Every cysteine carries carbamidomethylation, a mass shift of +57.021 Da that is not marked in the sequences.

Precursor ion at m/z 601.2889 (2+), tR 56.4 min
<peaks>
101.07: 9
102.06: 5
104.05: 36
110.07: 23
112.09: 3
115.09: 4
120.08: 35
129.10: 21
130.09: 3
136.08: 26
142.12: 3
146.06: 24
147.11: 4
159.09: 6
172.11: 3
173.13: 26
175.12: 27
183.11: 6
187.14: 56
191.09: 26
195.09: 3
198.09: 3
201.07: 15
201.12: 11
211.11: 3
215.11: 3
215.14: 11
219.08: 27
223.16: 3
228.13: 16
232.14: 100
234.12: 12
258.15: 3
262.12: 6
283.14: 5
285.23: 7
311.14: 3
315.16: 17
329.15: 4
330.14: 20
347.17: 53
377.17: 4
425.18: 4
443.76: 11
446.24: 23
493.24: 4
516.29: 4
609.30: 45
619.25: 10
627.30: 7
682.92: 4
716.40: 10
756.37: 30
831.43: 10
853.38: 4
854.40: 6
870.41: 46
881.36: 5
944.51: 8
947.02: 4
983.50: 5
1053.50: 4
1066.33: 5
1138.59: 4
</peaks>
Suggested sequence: MSINFYVN[Deamidated]GR, 0.99
Mods: deamidation on N8
Calculated monoisotopic mass: 1200.5597 Da
Observed mass: 1200.563 Da
Order not shown by the fragments: M1-S2
Annotation:
232.14 → y2+
347.17 → y3+
870.41 → y7+
609.30 → y5+
104.05 → imm. M
120.08 → imm. F
756.37 → y6+
219.08 → b2+
175.12 → y1+
136.08 → imm. Y
191.09 → a2+
173.13 → internal SI-CO
446.24 → y4+
330.14 → y3-NH3+
315.16 → internal SIN
228.13 → internal IN
201.07 → b2-H2O+
234.12 → internal NF-CO
201.12 → internal SI
262.12 → internal NF
183.11 → internal SI-H2O
983.50 → y8+
283.14 → internal FY-CO
425.18 → internal NFY
1053.50 → y9-NH3+
112.09 → imm. R-NH3
311.14 → internal FY
215.11 → y2-NH3+

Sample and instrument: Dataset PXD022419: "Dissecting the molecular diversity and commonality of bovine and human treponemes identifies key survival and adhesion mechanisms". Sample details: material: cell pellet. The protease here was trypsin. Instrument | Q Exactive.